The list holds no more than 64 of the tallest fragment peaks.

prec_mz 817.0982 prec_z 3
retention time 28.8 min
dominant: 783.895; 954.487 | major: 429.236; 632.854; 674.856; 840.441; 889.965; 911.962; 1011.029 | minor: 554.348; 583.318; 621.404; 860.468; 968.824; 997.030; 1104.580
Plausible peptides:
1) GIMKPRPVSPEMQDIVELPEIA [about even, 60%]
Measured neutral mass: 2448.273 Da
Identified fragments: {"b14++": 783.895, "b17++": 954.487, "b18++": 1011.029, "b16++": 889.965, "y4": 429.236, "b15++": 840.441}

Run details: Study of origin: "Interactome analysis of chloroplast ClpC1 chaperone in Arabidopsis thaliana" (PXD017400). Species: Arabidopsis thaliana. The sample: material: rosette leaf, StrepTactin affinity eluate. The protein sample was treated with trypsin for digestion. Spectra were acquired on Q Exactive.